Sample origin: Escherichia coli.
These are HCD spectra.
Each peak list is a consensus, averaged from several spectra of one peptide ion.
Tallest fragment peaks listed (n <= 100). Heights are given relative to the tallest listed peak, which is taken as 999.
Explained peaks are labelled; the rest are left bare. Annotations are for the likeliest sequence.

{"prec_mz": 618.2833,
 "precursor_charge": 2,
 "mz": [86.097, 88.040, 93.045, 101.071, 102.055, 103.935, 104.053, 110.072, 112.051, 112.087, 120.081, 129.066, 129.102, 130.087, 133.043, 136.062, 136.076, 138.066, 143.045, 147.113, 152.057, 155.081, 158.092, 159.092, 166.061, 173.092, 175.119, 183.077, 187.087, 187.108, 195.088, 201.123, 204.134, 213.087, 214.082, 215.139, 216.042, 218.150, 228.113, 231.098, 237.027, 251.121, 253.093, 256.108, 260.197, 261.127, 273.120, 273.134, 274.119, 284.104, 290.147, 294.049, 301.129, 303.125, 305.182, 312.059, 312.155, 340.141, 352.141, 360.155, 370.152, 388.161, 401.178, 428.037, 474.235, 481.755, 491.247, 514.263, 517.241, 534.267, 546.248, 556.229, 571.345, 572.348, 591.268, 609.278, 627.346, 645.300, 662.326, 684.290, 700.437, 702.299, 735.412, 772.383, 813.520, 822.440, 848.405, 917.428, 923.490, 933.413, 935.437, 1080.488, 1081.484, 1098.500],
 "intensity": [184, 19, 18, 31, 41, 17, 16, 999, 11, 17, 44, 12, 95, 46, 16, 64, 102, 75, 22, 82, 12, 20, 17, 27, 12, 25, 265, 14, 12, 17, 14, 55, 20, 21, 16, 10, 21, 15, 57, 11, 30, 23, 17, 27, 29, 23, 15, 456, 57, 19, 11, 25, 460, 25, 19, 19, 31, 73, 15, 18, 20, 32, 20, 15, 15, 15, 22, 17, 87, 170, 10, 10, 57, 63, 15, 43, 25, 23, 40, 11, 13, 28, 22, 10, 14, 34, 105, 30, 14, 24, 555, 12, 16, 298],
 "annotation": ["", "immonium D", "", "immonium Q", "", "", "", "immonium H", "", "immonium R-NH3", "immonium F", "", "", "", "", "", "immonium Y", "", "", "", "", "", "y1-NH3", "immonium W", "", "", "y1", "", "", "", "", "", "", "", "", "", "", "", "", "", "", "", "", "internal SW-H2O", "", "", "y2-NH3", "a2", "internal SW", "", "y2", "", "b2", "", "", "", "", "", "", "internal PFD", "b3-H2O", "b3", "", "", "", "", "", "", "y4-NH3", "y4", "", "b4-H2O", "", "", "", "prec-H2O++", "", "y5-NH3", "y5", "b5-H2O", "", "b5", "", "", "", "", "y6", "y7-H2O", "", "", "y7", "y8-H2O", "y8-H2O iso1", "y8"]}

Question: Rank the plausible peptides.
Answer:
* HYSWQPFDR (prob. 0.99)

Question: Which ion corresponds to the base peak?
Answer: m/z 110.072, ion immonium H, the immonium ion of histidine.

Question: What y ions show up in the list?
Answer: y1, y2, y4, y5, y6, y7 and y8.